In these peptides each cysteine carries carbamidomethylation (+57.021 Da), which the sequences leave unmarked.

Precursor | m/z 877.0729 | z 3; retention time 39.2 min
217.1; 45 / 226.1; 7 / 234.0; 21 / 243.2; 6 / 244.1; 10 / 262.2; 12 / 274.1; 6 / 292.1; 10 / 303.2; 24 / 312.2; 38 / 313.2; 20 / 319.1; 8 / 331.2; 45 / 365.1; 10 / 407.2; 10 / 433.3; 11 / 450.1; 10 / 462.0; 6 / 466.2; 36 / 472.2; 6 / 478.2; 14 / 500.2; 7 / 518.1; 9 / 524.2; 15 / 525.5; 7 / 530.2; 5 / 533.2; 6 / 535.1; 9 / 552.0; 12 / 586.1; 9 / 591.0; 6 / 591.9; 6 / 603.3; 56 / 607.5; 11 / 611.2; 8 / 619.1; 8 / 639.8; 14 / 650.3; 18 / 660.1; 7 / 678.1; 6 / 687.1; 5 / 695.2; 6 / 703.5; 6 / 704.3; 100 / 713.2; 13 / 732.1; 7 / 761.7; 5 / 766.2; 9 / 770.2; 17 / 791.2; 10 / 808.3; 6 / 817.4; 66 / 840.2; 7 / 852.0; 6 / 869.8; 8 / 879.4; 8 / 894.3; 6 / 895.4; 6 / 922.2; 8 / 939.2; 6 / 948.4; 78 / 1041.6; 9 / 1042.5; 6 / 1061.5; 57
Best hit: YQDLSHVQNQMMLFQNQPDHR (probable, 90%)
Monoisotopic mass: 2628.1962 Da | Error: +0.3 ppm | Cleavages seen: 8 of 20 | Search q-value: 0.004 | From protein: Biotin biosynthesis cytochrome P450 (bioI, P53554) | Location: 70-90 | Neutral mass: 2628.197 Da | Order not shown by the fragments: Y1-Q2, S5-Q10, M11-L13, F14-Q15, N16-Q17, P18-D19, H20-R21
Assigned peaks: 274.1 -> b2-H2O; 292.1 -> b2; 312.2 -> y2; 407.2 -> b3; 524.2 -> y4; 607.5 -> b10(2+); 704.3 -> y17(3+); 766.2 -> y6; 1041.6 -> y8; 1042.5 -> y8+i

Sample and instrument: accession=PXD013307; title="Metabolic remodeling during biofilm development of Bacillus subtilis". The sample was taken from Bacillus subtilis subsp. subtilis NCIB 3610 = ATCC 6051 = DSM 10. Sample conditions: strain: NCIB 3610; material: pellicle biofilm cells; time: 28 h. The proteins had been digested by trypsin. Precursors were fragmented using HCD. Low-resolution MS/MS; allow 0.5 m/z on fragment masses.